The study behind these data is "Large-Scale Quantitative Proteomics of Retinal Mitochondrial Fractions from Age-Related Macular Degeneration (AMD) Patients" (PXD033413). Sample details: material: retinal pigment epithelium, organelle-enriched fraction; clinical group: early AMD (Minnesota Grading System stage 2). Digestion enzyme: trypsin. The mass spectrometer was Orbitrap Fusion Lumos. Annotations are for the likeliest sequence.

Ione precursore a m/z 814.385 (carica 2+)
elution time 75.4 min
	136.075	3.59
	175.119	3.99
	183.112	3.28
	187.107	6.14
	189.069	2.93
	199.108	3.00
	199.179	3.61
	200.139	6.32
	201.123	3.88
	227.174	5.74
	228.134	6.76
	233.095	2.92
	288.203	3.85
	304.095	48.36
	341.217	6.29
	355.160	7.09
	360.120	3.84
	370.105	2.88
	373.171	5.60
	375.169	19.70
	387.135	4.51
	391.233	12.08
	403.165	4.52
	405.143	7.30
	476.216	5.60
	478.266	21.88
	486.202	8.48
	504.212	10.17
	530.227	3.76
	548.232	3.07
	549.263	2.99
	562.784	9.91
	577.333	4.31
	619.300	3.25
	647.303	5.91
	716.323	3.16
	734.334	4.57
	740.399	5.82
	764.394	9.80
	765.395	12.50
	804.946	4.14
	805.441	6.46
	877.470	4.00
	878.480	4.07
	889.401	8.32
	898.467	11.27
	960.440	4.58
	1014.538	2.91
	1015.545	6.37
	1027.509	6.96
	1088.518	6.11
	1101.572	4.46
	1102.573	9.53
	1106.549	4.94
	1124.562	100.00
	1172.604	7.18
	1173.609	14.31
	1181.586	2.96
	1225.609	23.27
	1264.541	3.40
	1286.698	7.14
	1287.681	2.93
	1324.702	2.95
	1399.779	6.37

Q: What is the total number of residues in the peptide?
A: Residues: 15.

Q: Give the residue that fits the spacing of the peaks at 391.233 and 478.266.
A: The step is 87.033; serine (S) has residue mass 87.032 and matches it.

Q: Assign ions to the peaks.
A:
391.233 y3 +PFK
478.266 y4 +S
577.333 y5 +V
740.399 y6 +Y
898.467 y8 +GT
1027.509 y9 +E
1124.562 y10 +P
562.784 y10++
1225.609 y11 +T
189.069 b2 +MG
304.095 b3 +D
403.165 b4 +V
504.212 b5 +T
1106.549 y10-H2O
486.202 b5-H2O
375.169 a4
476.216 a5
183.112 int. VT-H2O
187.107 int. VS
199.108 int. TP
201.123 int. VT
373.171 int. GDVT
548.232 int. PEGTY
647.303 int. PEGTYV
136.075 immonium Y

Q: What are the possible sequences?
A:
1. MGDVTPEGTYVSPFK | 99%
Likely also present: QVLIASHLPSYELR (2+), giving y1 175.119, b2 228.134, y2 288.203, b3 341.217, y6 764.394, y8 1014.538, y9 1101.572, y10 1172.604